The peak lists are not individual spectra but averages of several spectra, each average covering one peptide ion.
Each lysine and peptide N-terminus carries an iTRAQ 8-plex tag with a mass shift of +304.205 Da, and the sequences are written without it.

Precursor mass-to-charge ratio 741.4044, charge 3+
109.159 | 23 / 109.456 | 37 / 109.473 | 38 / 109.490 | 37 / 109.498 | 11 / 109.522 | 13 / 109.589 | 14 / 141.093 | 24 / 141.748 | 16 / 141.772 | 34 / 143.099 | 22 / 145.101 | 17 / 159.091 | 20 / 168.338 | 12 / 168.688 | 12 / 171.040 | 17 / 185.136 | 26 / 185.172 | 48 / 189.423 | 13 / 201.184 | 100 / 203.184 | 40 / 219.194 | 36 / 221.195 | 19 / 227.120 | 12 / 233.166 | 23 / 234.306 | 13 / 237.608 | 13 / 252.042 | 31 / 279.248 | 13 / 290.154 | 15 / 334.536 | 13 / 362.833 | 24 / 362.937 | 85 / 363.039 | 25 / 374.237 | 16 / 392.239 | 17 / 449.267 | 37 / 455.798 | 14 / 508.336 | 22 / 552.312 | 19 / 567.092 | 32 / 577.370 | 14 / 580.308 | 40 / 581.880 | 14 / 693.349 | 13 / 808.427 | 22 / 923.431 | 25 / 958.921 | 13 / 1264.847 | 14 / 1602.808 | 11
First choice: SGMIDDVFIGDFLGK (90%)
Modified residues: only the fixed ones; Molecular formula: C87[13C]14H160N22[15N]2O29S; Intensity explained: 15%; Bond coverage: 6 of 14
Labelled peaks:
  392.239 b1
  449.267 b2
  508.336 y2
  552.312 a3
  580.308 b3
  808.427 b5
  923.431 b6

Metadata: The sample originates from Arabidopsis thaliana. The fragments were produced by HCD.